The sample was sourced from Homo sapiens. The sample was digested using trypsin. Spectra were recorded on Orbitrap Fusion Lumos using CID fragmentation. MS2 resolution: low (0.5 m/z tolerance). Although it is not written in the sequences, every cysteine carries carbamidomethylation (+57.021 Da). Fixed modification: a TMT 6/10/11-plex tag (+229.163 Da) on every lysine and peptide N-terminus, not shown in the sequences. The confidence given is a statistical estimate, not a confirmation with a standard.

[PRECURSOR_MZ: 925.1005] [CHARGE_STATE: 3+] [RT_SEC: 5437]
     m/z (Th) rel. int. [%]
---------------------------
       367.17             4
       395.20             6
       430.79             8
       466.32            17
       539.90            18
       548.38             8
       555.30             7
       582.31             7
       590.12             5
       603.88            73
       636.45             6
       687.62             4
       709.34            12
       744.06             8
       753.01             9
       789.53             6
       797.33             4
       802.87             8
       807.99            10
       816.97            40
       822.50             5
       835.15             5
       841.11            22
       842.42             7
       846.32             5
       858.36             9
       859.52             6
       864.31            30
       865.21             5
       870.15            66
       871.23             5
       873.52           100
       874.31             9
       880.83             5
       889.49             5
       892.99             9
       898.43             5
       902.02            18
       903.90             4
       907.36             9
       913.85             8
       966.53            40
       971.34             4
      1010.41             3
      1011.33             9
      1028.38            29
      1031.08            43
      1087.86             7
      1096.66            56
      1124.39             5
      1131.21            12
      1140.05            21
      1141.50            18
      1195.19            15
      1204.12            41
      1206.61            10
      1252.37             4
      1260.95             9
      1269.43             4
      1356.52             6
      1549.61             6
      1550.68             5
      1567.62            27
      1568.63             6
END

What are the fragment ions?
  395.20 b5(2+)
  430.79 b6(2+)
  466.32 b7(2+)
  539.90 b8(2+)
  555.30 b3
  582.31 y5
  603.88 b9(2+)
  709.34 b11(2+)
  744.06 b12-H2O(2+)
  753.01 b12(2+)
  789.53 b5
  807.99 b13-H2O(2+)
  816.97 b13(2+)
  841.11 b21(3+)
  870.15 b22(3+)
  873.52 b14(2+)
  892.99 b15-H2O(2+)
  902.02 b15(2+)
  966.53 b16(2+)
  971.34 y8
  1010.41 y9-H2O
  1011.33 y9-NH3
  1028.38 y9
  1031.08 b17(2+)
  1096.66 b18(2+)
  1124.39 y10-NH3
  1131.21 b19-H2O(2+)
  1140.05 b19(2+)
  1141.50 y10
  1195.19 b20-H2O(2+) or y22-H2O(2+)
  1204.12 y22(2+) or b20(2+)
  1206.61 b9
  1260.95 b21(2+)
  1269.43 y11
  1356.52 y12
  1549.61 y14-H2O
  1567.62 y14
  1568.63 y14 13C

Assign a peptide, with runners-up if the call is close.
HSTPHAAFQPNSQIGEEMSQNSF
Certainty: 0.99
Not ruled out: n/a

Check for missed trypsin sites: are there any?
None.

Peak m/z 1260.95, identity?
What appears at m/z 1260.95 is b21(2+), namely the first 21 residues (HSTPHAAFQPNSQIGEEMSQN), charge 2+.

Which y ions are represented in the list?
y5, y8, y9, y10, y11, y12 and y14.